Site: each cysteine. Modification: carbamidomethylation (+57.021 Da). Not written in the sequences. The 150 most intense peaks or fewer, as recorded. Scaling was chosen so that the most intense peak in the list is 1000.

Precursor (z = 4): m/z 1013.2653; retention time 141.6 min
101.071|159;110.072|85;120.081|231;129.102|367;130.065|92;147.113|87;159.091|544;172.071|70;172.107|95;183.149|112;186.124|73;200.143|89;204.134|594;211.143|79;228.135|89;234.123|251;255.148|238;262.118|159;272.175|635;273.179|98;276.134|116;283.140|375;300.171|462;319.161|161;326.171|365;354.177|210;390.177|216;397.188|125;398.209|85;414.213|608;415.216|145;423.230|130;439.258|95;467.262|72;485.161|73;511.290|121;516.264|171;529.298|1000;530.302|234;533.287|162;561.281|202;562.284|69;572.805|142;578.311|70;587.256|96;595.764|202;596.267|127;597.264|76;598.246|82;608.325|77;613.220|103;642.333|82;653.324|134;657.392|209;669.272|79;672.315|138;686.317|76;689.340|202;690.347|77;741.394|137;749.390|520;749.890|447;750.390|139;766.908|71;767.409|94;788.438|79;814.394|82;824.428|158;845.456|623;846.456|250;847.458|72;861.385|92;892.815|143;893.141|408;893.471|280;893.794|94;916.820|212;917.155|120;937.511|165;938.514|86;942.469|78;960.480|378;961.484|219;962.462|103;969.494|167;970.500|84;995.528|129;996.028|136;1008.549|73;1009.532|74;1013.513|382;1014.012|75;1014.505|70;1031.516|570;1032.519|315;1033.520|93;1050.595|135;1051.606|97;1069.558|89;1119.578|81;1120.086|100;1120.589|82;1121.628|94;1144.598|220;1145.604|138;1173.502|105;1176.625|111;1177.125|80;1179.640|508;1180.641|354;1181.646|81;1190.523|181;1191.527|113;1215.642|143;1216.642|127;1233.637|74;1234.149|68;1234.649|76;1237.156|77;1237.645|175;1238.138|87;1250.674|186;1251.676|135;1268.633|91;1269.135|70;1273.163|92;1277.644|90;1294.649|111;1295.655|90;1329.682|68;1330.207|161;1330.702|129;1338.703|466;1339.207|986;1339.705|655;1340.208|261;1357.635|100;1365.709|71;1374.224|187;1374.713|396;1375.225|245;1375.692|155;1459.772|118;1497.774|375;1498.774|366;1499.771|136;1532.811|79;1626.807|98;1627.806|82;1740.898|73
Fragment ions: 101.07 = immonium Q, 110.07 = immonium H, 120.08 = immonium F, 129.10 = y1-18, 147.11 = y1, 159.09 = immonium W, 172.07 = int GN, 183.15 = int PL-28, 186.12 = y2-18, 204.13 = y2, 211.14 = int PL, 228.14 = int LN, 234.12 = int NF-28, 262.12 = int NF, 272.18 = a2, 273.18 = a2 13C, 276.13 = int FQ, 283.14 = int PGQ, 300.17 = b2, 319.16 = y3, 326.17 = int PLD, 354.18 = int PGQA, 390.18 = int NFQ, 397.19 = b3-17, 414.21 = b3, 415.22 = b3 13C, 423.23 = y8^2, 439.26 = int PLDI, 467.26 = int PGQAL, 511.29 = y5-18, 516.26 = y10^2, 529.30 = y5, 530.30 = y5 13C, 533.29 = a4, 561.28 = b4, 562.28 = b4 13C, 572.81 = y11^2, 608.33 = y12^2, 657.39 = y6, 672.32 = b5-17, 689.34 = b5, 690.35 = b5 13C, 749.39 = y15^2, 749.89 = y15^2 13C, 750.39 = y15^2 13C2, 788.44 = y7, 845.46 = y8, 846.46 = y8 13C, 847.46 = y8 13C2, 861.39 = b7, 892.82 = y25^3, 942.47 = y9-18, 960.48 = y9, 961.48 = y9 13C, 995.53 = y19^2, 996.03 = y19^2 13C, 1031.52 = y10, 1032.52 = y10 13C, 1033.52 = y10 13C2, 1119.58 = y21^2, 1120.09 = y21^2 13C, 1120.59 = y21^2 13C2, 1144.60 = y11, 1145.60 = y11 13C, 1173.50 = b11-17, 1190.52 = b11, 1191.53 = b11 13C, 1215.64 = y12, 1216.64 = y12 13C, 1233.64 = y23^2, 1268.63 = b23-17^2, 1269.14 = b23-17^2 13C, 1338.70 = y25^2, 1339.21 = y25^2 13C, 1339.71 = y25^2 13C2, 1340.21 = y25^2 13C3, 1365.71 = y26-17^2, 1374.22 = y26^2, 1497.77 = y15, 1498.77 = y15 13C, 1499.77 = y15 13C2, 1626.81 = y16, 1627.81 = y16 13C
Rank 1: WLNFQGDTGNGLAPLDITFHLLEPGQALADGMKPLDGK
Confidence in the match: very high, 99%
Calculated monoisotopic mass: 4049.0357 Da | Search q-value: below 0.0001 | Protein: NPC1-like intracellular cholesterol transporter 1 (Npc1l1, Q6T3U4) | Residues: 202-239 | Species: Mus musculus | Observed mass: 4049.032 Da

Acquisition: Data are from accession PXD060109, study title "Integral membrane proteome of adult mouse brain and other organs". The sample originates from Mus musculus. Sample conditions: genotype: wild type; material: intestine; extract: integral membrane fraction (carbonate-extracted); time: adult. Digestion: trypsin.